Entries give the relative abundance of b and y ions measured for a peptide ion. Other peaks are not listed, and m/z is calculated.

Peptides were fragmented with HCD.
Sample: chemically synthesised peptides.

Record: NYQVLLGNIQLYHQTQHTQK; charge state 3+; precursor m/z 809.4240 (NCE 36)
BEGIN PEAKS
147.113/5.4 <y1>
275.171/9.8 <y2>
278.114/35.9 <b2>
376.219/28.3 <y3>
406.172/100.0 <b3>
504.254/3.3 <y8++>
505.241/19.6 <b4>
513.278/22.8 <y4>
585.786/2.2 <y9++>
618.325/4.3 <b5>
641.337/6.5 <y5>
642.328/3.3 <y10++>
731.409/2.2 <b6>
742.384/21.7 <y6>
762.900/4.3 <y12++>
819.921/2.2 <y13++>
848.432/23.9 <y14++>
870.443/14.1 <y7>
904.974/13.0 <y15++>
961.516/12.0 <y16++>
1007.502/35.9 <y8>
1011.050/4.3 <y17++>
1170.565/27.2 <y9>
1283.649/17.4 <y10>
1411.708/12.0 <y11>
1524.792/3.3 <y12>
1638.835/1.1 <y13>
1695.856/3.3 <y14>
END PEAKS

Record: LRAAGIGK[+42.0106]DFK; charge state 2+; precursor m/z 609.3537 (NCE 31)
BEGIN PEAKS
147.113/19.0 <y1>
270.192/3.0 <b2>
294.181/57.0 <y2>
409.208/8.0 <y3>
412.267/4.0 <b4>
462.767/6.0 <b9++>
469.288/3.0 <b5>
579.314/4.0 <y4>
582.372/13.0 <b6>
636.335/9.0 <y5>
639.394/6.0 <b7>
749.419/2.0 <y6>
806.441/5.0 <y7>
809.499/11.0 <b8>
877.478/3.0 <y8>
924.526/100.0 <b9>
948.515/11.0 <y9>
1071.595/16.0 <b10>
END PEAKS

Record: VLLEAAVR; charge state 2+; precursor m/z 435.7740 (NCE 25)
BEGIN PEAKS
175.119/3.0 <y1>
213.160/60.0 <b2>
274.187/2.0 <y2>
326.244/5.0 <b3>
329.698/12.0 <y6++>
345.224/6.0 <y3>
386.240/4.0 <y7++>
416.262/29.0 <y4>
455.286/1.0 <b4>
545.304/43.0 <y5>
658.388/100.0 <y6>
771.472/11.0 <y7>
END PEAKS

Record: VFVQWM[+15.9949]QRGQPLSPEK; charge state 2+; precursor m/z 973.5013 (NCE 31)
BEGIN PEAKS
147.113/12.0 <y1>
247.144/36.0 <b2>
276.155/8.0 <y2>
346.213/8.0 <b3>
373.208/100.0 <y3>
460.240/42.0 <y4>
474.271/4.0 <b4>
638.816/5.0 <b10++>
660.350/3.0 <b5>
670.377/41.0 <y6>
736.869/3.0 <y12++>
800.899/7.0 <y13++>
850.433/8.0 <y14++>
855.457/4.0 <y8>
923.967/3.0 <y15++>
1011.558/4.0 <y9>
1139.617/4.0 <y10>
1148.567/3.0 <b9>
1276.625/19.0 <b10>
1286.652/3.0 <y11>
1472.731/3.0 <y12>
1486.762/6.0 <b12>
1573.794/11.0 <b13>
END PEAKS

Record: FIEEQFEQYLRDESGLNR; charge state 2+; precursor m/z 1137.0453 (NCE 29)
BEGIN PEAKS
175.119/41.0 <y1>
261.160/13.0 <b2>
289.162/7.0 <y2>
390.202/9.0 <b3>
402.246/3.0 <y3>
459.267/8.0 <y4>
519.245/11.0 <b4>
546.299/60.0 <y5>
647.304/9.0 <b5>
675.342/100.0 <y6>
675.842/57.0 <y11++>
740.363/4.0 <y12++>
790.369/24.0 <y7>
794.372/11.0 <b6>
813.897/9.0 <y13++>
877.926/45.0 <y14++>
923.415/8.0 <b7>
942.448/54.0 <y15++>
1006.969/8.0 <y16++>
1051.473/5.0 <b8>
1059.554/4.0 <y9>
1063.511/4.0 <y17++>
1214.536/8.0 <b9>
1350.676/5.0 <y11>
1483.722/7.0 <b11>
1598.749/52.0 <b12>
1727.791/25.0 <b13>
1814.823/5.0 <b14>
1984.929/4.0 <b16>
END PEAKS

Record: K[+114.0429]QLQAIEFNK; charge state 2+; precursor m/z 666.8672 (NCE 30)
BEGIN PEAKS
147.113/17.0 <y1>
261.156/35.0 <y2>
371.204/27.0 <b2>
408.224/37.0 <y3>
484.288/30.0 <b3>
537.267/48.0 <y4>
612.346/11.0 <b4>
650.351/21.0 <y5>
683.383/18.0 <b5>
721.388/41.0 <y6>
796.468/19.0 <b6>
849.446/33.0 <y7>
925.510/16.0 <b7>
962.531/100.0 <y8>
1072.579/12.0 <b8>
1090.589/20.0 <y9>
1186.621/4.0 <b9>
END PEAKS

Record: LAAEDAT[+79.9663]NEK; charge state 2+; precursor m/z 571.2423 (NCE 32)
BEGIN PEAKS
147.113/5.0 <y1>
185.128/100.0 <b2>
256.166/20.0 <b3>
276.155/3.0 <y2>
385.208/3.0 <b4>
390.198/14.0 <y3>
443.663/2.0 <y7++>
479.182/4.0 <y8++>
500.235/3.0 <b5>
642.249/10.0 <y5>
757.276/36.0 <y6>
886.319/19.0 <y7>
957.356/74.0 <y8>
1028.393/33.0 <y9>
END PEAKS

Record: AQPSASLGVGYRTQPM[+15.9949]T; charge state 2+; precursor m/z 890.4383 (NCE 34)
BEGIN PEAKS
200.103/82.9 <b2>
267.101/17.1 <y2>
297.156/4.9 <b3>
364.154/100.0 <y3>
384.188/3.7 <b4>
455.225/4.9 <b5>
542.257/3.7 <b6>
655.341/2.4 <b7>
712.362/3.7 <b8>
749.361/11.0 <y6>
790.891/13.4 <y15++>
912.424/12.2 <y7>
969.446/64.6 <y8>
1068.514/19.5 <y9>
1125.536/87.8 <y10>
1187.617/2.4 <b12>
1238.620/21.9 <y11>
1288.664/4.9 <b13>
1325.652/23.2 <y12>
1396.689/13.4 <y13>
1416.723/15.9 <b14>
1483.721/12.2 <y14>
1580.774/28.1 <y15>
END PEAKS

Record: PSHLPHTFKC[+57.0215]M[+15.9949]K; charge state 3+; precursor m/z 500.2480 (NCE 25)
BEGIN PEAKS
147.113/21.0 <y1>
185.092/37.0 <b2>
322.151/12.0 <b3>
335.177/35.0 <b6++>
365.175/3.0 <y5++>
385.701/23.0 <b7++>
415.699/37.0 <y6++>
435.235/24.0 <b4>
454.179/6.0 <y3>
459.235/5.0 <b8++>
484.228/14.0 <y7++>
523.283/5.0 <b9++>
532.288/3.0 <b5>
532.754/57.0 <y8++>
582.274/11.0 <y4>
589.296/50.0 <y9++>
657.826/96.0 <y10++>
669.347/33.0 <b6>
676.816/12.0 <b11++>
701.342/100.0 <y11++>
729.342/18.0 <y5>
830.390/27.0 <y6>
967.449/3.0 <y7>
1064.502/20.0 <y8>
END PEAKS

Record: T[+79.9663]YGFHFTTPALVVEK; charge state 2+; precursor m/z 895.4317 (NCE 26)
BEGIN PEAKS
147.113/27.0 <y1>
276.155/38.0 <y2>
375.224/52.0 <y3>
474.292/19.0 <y4>
621.348/89.0 <y11++>
694.882/59.0 <y12++>
723.393/77.0 <y13++>
755.466/36.0 <y7>
804.925/85.0 <y14++>
856.514/25.0 <y8>
957.562/67.0 <y9>
1104.630/100.0 <y10>
1241.689/24.0 <y11>
END PEAKS

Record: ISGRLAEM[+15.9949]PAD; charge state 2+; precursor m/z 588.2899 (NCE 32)
BEGIN PEAKS
201.123/6.0 <b2>
205.082/3.0 <y2>
302.135/70.0 <y3>
364.208/6.0 <b7++>
414.246/5.0 <b4>
437.726/50.0 <b8++>
449.170/4.0 <y4>
486.253/5.0 <b9++>
521.771/4.0 <b10++>
527.330/3.0 <b5>
598.367/9.0 <b6>
727.410/44.0 <b7>
874.445/100.0 <b8>
975.456/4.0 <y9>
1062.488/7.0 <y10>
END PEAKS

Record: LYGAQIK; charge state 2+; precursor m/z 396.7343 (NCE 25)
BEGIN PEAKS
147.113/2.0 <y1>
260.197/6.0 <y2>
277.155/9.0 <b2>
340.192/3.0 <y6++>
388.255/2.0 <y3>
459.293/3.0 <y4>
516.314/100.0 <y5>
533.272/2.0 <b5>
679.377/43.0 <y6>
END PEAKS

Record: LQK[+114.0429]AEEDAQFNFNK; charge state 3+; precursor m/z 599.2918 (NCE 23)
BEGIN PEAKS
147.113/8.0 <y1>
242.150/36.0 <b2>
261.156/12.0 <y2>
335.171/6.0 <y5++>
342.687/5.0 <b5++>
399.201/13.0 <y6++>
407.209/9.0 <b6++>
408.224/11.0 <y3>
434.719/9.0 <y7++>
464.722/28.0 <b7++>
484.288/13.0 <b3>
492.233/5.0 <y8++>
500.241/34.0 <b8++>
522.267/34.0 <y4>
555.325/4.0 <b4>
556.754/5.0 <y9++>
564.270/33.0 <b9++>
621.275/2.0 <y10++>
637.804/9.0 <b10++>
656.794/5.0 <y11++>
669.336/100.0 <y5>
684.367/12.0 <b5>
694.826/5.0 <b11++>
768.360/5.0 <b12++>
777.863/73.0 <y12++>
797.394/54.0 <y6>
813.410/10.0 <b6>
825.381/4.0 <b13++>
841.892/12.0 <y13++>
868.431/18.0 <y7>
928.437/15.0 <b7>
983.458/13.0 <y8>
999.474/18.0 <b8>
1112.501/5.0 <y9>
1127.533/7.0 <b9>
1241.543/2.0 <y10>
1274.601/1.0 <b10>
END PEAKS